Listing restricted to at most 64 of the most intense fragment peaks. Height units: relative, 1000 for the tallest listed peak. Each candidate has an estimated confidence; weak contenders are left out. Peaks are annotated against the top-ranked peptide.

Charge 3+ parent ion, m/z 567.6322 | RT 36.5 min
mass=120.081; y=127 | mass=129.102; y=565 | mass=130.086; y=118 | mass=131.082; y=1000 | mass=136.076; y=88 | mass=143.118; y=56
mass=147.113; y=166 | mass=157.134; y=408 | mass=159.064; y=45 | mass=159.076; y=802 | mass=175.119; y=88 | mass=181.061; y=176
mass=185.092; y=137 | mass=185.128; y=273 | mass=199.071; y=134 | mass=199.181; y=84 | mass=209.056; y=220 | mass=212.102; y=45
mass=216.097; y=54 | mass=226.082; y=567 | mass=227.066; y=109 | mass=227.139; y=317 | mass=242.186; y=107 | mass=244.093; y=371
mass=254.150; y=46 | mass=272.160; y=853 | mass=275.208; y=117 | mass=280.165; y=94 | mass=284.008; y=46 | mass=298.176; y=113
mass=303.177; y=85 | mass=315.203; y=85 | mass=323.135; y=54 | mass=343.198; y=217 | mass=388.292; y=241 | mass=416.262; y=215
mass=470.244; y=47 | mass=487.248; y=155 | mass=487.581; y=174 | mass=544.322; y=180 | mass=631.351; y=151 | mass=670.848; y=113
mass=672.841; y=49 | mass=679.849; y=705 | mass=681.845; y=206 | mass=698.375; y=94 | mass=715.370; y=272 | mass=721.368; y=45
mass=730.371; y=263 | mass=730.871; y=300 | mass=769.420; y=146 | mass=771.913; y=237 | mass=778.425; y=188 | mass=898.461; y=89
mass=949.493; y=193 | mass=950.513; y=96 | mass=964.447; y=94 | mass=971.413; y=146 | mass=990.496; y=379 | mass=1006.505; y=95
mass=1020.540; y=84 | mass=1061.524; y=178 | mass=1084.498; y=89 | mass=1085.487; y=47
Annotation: a2 = 131.082, b3 = 272.160, b2 = 159.076, y11++ = 679.849, y1-H2O = 129.102, internal AL-CO = 157.134, internal AL = 185.128, y12++ = 715.370, y3 = 388.292, y13++ = 771.913, b4 = 343.198, y8 = 1061.524, y1 = 147.113, y6 = 769.420, internal PS = 185.092, y1-NH3 = 130.086, y2 = 275.208, internal PSI = 298.176, y11-H2O++ = 670.848, internal IK = 242.186, internal PSI-H2O = 280.165, y7 = 898.461, immonium Y = 136.076, a4 = 315.203, b3-H2O = 254.150
Likeliest peptide: SALAPSIYEHEDIKK
Posterior probability: 99%
Modifications: none
Formula: C76H121N19O25
Calculated mass: 1699.8781 Da
Matched intensity: 55%
From protein: DNA replication licensing factor MCM4 (MCM4, P33991)
Protein positions: 464-478
Protein's organism: Homo sapiens
Observed mass: 1699.875 Da
Order not fixed by the main ion series: S1-A2, P5-I7, H10-D12
Probable co-eluting peptide: ENPPM[Oxidation]KPDFSQLQR, 3+, precursor 568.28. Ions: y1 = 175.119, b2 = 244.093, y2 = 303.177, y3 = 416.262, y4 = 544.322, y5 = 631.351, y6 = 778.425, y8 = 990.496

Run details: This one is from Homo sapiens. Fragmented by HCD.